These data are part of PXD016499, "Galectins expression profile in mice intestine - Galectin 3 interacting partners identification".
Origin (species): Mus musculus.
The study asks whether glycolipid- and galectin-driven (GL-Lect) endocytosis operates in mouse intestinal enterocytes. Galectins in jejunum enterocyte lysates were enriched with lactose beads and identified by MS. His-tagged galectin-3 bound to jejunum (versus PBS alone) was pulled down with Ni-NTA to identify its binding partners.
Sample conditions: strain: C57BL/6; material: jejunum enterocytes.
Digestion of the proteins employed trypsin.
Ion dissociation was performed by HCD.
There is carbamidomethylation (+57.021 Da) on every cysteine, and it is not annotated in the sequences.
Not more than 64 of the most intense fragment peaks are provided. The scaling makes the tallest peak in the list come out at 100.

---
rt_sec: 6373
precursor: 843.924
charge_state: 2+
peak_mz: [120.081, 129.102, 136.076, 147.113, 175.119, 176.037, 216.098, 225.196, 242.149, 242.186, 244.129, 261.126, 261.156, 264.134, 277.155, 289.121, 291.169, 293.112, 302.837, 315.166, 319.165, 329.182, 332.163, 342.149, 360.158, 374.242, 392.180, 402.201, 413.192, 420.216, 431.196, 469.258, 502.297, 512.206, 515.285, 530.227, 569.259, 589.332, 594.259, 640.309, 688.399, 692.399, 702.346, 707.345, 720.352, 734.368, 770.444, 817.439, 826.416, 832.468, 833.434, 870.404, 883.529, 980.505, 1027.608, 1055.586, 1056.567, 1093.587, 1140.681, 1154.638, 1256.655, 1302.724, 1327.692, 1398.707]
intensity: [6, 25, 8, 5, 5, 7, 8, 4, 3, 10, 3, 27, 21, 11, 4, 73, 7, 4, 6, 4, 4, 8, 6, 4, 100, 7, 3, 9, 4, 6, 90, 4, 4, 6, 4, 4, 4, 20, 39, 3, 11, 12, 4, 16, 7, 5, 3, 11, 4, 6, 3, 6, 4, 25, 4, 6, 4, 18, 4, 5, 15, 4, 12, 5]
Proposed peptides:
1. (fo)-M(ox)LAAYLYEVSQLKN: 90%
Molecular formula: C76H119N17O24S
Cleavages seen: 12 of 13
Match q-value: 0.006
Protein match: Cytosolic non-specific dipeptidase (Cndp2, Q9D1A2)
Protein positions: 462-475
Organism: Mus musculus
Measured neutral mass: 1685.833 Da
Fragment annotation: 136.076 imm. Y | 176.037 b1 | 216.098 SQ internal | 242.149 QL internal | 242.186 LK internal | 244.129 y2-NH3 | 261.126 a2 | 261.156 y2 | 277.155 YL internal | 289.121 b2 | 293.112 YE internal | 315.166 VSQ internal | 329.182 SQL internal | 332.163 a3 | 342.149 b3-H2O | 360.158 b3 | 374.242 y3 | 392.180 YEV internal | 431.196 b4 | 502.297 y4 | 569.259 YLYE internal | 589.332 y5 | 594.259 b5 | 688.399 y6 | 707.345 b6 | 817.439 y7 | 870.404 b7 | 980.505 y8 | 1093.587 y9 | 1256.655 y10 | 1327.692 y11